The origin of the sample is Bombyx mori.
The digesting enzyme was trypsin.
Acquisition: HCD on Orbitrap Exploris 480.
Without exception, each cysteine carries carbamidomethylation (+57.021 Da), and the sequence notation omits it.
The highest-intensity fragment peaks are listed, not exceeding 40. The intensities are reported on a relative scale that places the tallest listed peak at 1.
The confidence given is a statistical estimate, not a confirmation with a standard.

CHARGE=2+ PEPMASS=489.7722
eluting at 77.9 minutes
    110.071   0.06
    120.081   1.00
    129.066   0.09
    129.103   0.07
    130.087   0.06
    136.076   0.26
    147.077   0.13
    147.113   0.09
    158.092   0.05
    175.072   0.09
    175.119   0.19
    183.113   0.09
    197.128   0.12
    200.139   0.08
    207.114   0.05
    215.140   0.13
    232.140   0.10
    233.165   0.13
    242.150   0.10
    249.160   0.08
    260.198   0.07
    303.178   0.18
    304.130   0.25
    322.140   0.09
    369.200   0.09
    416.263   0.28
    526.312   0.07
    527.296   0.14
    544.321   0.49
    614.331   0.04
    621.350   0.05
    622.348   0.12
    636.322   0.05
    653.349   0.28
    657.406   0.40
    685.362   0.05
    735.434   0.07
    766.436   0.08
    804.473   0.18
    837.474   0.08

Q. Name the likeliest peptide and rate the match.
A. SSFLQLAGR
Estimated probability: 99%
Runners-up: nothing close

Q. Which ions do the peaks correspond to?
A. [(120.081, "imm(F)"), (129.066, "int. AG"), (147.077, "a2"), (158.092, "y1-NH3"), (175.072, "b2"), (175.119, "y1"), (232.140, "y2"), (242.150, "int. LQ"), (303.178, "y3"), (304.130, "b3-H2O"), (322.140, "b3"), (416.263, "y4"), (527.296, "y5-NH3"), (544.321, "y5"), (657.406, "y6"), (804.473, "y7")]